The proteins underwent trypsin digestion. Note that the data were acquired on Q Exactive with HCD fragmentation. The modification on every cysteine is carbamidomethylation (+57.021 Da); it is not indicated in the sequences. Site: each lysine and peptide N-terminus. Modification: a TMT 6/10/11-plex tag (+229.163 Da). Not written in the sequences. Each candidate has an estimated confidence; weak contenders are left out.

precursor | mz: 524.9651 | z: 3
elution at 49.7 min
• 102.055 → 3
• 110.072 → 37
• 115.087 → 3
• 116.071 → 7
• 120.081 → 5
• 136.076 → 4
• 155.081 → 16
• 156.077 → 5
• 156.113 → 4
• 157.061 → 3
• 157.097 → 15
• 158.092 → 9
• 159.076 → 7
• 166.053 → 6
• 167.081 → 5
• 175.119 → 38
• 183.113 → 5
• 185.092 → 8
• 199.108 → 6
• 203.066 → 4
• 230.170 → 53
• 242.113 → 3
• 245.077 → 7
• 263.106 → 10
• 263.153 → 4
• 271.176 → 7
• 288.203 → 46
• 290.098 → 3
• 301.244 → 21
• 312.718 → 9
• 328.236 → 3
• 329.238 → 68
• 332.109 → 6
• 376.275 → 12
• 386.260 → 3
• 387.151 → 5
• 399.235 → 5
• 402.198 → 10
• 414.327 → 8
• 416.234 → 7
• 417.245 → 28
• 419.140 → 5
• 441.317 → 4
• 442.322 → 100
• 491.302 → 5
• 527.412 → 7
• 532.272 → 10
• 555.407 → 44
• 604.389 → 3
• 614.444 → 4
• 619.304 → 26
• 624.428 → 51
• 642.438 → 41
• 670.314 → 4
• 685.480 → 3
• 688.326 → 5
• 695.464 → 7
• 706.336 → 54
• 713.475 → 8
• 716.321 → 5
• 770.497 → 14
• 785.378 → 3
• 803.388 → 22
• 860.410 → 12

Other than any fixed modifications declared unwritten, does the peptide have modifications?
The answer is no.

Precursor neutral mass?
1571.873 Da; that is (m/z − 1.00728) times 3.

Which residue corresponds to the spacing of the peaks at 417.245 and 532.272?
The gap is 115.027, which matches aspartate (D), residue mass 115.027.

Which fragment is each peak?
102.055  Imm-E
155.081  internal-GP
157.097  internal-PS-CO
158.092  y1-NH3
159.076  internal-SA
167.081  internal-PS-H2O
175.119  y1
185.092  internal-PS
203.066  internal-SD
230.170  whole tag
242.113  internal-GPS
245.077  internal-DE
271.176  y2-NH3
288.203  y2
290.098  internal-SSD
301.244  a1
329.238  b1
332.109  internal-SDE
387.151  internal-PSSD
399.235  y3-H2O
402.198  y7^2+
414.327  a2
417.245  y3
419.140  internal-SSDE
442.322  b2
527.412  a3
532.272  y4
555.407  b3
614.444  a4
619.304  y5
624.428  b4-H2O
642.438  b4
685.480  a5
688.326  y6-H2O
695.464  b5-H2O
706.336  y6
713.475  b5
770.497  b6
785.378  y7-H2O
803.388  y7
860.410  y8

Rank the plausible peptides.
VLISAGPSSDEIR (very strong)

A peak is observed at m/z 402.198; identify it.
Ion: y7^2+. m/z: 402.198. Corresponds to the last 7 residues (PSSDEIR), charge 2+.

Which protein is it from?
Collagen alpha-3(VI) chain (COL6A3, P12111), residues 351 to 363.

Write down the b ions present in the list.
b1, b2, b3, b4, b5 and b6.